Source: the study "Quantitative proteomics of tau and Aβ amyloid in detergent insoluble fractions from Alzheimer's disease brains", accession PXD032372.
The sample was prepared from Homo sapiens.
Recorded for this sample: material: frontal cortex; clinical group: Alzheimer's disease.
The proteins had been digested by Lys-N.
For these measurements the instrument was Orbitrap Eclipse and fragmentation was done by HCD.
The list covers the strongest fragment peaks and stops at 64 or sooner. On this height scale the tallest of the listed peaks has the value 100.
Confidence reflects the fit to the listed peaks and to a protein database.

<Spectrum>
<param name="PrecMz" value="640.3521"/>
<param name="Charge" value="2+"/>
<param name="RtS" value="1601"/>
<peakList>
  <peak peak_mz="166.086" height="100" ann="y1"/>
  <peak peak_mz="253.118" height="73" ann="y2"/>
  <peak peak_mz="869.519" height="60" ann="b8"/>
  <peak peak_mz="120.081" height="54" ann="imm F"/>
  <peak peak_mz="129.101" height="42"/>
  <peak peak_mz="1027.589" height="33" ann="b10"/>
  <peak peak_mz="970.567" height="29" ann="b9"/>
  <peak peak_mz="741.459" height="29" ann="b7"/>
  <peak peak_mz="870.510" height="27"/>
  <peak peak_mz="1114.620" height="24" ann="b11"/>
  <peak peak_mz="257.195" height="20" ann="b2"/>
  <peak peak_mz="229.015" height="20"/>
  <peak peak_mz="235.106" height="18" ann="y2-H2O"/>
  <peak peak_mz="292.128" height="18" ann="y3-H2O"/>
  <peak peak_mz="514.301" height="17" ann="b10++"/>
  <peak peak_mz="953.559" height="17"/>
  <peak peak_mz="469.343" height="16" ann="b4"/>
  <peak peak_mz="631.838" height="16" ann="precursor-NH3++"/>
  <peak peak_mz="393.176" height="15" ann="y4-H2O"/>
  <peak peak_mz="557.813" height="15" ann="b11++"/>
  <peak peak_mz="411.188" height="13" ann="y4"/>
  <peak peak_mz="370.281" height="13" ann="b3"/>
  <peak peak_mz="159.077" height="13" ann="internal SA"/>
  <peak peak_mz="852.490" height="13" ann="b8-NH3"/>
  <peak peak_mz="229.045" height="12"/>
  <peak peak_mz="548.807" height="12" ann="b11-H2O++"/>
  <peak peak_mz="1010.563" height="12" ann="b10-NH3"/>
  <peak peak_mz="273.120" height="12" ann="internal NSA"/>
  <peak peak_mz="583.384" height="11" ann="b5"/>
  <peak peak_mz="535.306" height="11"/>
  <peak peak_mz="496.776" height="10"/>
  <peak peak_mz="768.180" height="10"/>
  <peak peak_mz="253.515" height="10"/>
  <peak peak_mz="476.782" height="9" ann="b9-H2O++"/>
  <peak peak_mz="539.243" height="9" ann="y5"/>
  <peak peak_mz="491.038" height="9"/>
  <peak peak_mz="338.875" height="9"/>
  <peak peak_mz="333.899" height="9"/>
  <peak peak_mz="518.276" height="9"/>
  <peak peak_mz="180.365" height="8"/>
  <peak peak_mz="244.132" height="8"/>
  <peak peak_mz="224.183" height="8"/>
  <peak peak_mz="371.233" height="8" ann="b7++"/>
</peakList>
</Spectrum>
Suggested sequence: KKIVNSAQTGSF
Confidence in the match: near certain
Mods: none
Molecular formula: C56H94N16O18
Calculated monoisotopic mass: 1278.6932 Da
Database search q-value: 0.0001
Organism: Homo sapiens
Measured neutral mass: 1278.690 Da